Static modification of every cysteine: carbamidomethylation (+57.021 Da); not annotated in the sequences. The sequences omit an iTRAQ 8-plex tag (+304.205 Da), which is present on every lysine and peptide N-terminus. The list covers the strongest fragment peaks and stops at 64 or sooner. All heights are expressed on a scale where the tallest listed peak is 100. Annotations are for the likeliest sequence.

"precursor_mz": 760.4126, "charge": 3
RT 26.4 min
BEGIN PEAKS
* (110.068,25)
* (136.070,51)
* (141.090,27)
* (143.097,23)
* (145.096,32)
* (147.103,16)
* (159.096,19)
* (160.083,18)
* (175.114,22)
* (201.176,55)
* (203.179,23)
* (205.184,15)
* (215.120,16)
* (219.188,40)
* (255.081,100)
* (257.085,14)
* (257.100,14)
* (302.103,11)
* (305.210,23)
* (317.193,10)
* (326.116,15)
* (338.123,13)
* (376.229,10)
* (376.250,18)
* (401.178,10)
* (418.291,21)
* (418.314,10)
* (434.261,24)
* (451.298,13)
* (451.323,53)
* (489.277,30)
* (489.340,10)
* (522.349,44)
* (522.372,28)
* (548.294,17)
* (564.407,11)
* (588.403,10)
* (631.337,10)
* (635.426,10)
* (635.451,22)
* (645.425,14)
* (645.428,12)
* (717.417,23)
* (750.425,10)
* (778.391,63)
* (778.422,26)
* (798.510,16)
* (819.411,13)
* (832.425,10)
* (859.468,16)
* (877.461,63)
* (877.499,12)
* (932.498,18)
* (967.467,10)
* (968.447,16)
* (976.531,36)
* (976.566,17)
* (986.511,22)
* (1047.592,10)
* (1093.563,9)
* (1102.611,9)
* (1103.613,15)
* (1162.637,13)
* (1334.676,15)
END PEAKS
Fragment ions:
ion	m/z
y1	451.323
y2	522.349
y3	635.451
y4	798.510
b1	434.261
b2	548.294
b4	778.391
b5	877.461
b6	976.531
b3-H2O	631.337
b5-H2O	859.468
Match: ENTEVVADDGFYLAK (almost certain, 99%)
Elemental formula: C88[13C]14H159N23[15N]2O33; Cleavages seen: 9 of 14; Protein match: Rubisco accumulation factor 1 C-terminal domain-containing protein (Ahy_B02g061305, A0A445AKK3); Location: 425-439

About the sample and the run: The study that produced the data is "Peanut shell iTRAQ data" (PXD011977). Sample species: Arachis hypogaea. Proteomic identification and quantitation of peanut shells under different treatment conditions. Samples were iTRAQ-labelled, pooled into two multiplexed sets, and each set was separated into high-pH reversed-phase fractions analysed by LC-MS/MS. Digest: trypsin. Analysis was carried out on TripleTOF 5600.